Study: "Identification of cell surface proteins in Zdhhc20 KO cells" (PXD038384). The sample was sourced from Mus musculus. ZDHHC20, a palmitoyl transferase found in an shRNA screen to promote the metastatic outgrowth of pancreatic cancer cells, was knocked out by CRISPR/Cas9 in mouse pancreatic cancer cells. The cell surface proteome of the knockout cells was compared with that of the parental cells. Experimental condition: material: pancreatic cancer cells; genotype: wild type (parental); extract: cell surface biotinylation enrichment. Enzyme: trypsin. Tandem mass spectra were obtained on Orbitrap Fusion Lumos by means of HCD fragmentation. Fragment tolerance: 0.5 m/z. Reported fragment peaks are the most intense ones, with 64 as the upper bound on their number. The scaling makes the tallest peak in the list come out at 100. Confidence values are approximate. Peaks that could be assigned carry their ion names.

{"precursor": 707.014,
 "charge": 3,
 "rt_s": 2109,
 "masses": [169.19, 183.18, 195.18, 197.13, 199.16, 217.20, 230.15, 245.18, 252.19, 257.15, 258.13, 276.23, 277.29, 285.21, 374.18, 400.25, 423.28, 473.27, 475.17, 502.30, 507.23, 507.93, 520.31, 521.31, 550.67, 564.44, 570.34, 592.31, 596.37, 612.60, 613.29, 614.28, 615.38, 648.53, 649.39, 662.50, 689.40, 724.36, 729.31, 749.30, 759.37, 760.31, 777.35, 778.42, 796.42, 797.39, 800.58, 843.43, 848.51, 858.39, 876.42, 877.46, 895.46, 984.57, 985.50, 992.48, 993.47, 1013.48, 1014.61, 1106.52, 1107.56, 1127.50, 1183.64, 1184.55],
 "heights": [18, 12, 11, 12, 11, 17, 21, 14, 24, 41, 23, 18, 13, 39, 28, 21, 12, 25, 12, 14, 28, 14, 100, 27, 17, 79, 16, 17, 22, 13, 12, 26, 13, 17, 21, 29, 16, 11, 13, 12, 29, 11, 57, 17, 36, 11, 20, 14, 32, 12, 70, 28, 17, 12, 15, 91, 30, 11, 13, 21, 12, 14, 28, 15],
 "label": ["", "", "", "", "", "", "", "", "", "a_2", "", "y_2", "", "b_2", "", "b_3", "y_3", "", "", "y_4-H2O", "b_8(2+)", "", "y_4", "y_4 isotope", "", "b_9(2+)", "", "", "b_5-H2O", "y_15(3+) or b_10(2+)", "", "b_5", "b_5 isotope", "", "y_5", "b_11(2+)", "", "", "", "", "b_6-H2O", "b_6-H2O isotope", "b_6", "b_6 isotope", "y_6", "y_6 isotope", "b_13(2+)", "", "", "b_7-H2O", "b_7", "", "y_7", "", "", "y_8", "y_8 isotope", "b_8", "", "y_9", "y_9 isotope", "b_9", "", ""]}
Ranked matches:
#1 HFDLTYVHNPVFEPFEK: 99%
PTMs: none
Explained intensity: 64%
Cleavages seen: 13 of 16
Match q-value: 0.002
Species: Mus musculus
Neutral mass: 2118.020 Da